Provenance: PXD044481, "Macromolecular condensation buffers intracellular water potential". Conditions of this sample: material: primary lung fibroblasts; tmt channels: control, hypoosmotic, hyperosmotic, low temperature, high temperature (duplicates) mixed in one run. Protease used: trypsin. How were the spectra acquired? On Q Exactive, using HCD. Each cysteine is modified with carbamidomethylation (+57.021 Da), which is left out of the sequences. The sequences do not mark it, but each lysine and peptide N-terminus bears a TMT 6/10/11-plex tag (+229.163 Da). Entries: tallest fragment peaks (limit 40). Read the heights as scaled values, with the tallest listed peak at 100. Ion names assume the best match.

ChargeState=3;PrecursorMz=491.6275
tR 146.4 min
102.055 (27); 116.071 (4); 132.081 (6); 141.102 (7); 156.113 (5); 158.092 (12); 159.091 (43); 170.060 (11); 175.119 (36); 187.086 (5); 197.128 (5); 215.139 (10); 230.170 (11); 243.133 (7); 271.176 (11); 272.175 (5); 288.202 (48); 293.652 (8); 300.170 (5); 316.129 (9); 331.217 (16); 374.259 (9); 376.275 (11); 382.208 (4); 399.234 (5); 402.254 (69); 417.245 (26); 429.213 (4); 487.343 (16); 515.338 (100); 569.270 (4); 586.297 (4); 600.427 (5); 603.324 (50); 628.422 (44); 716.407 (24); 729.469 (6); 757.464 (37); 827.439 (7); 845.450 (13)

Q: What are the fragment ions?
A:
ion	m/z
y1 +R	175.119
y2 +L	288.202
y3 +E	417.245
y4 +W	603.324
y5 +L	716.407
y6 +E	845.450
b1 +T	331.217
b2 +A	402.254
b3 +L	515.338
b4 +L	628.422
b5 +E	757.464
y1-NH3	158.092
y2-NH3	271.176
y3-H2O	399.234
y4-NH3	586.297
y4-NH3^2+	293.652
y6-H2O	827.439
a2	374.259
a3	487.343
a4	600.427
a5	729.469
int. LE-CO	215.139
int. LE	243.133
int. LW-CO	272.175
int. LW	300.170
int. WE	316.129
int. ELW	429.213
imm. E	102.055
imm. W	159.091
intact tag	230.170

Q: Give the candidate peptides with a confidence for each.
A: TALLELWELR
Estimated confidence: 99%
Alternatives: nothing close

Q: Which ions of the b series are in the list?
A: b1, b2, b3, b4 and b5.

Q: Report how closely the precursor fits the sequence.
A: Compared with the calculated m/z (491.6273), the error amounts to +0.3 ppm.

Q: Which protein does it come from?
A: Spectrin alpha chain, non-erythrocytic 1 (Sptan1, P16546), residues 450 to 459.

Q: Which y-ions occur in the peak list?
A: y1, y2, y3, y4, y5 and y6.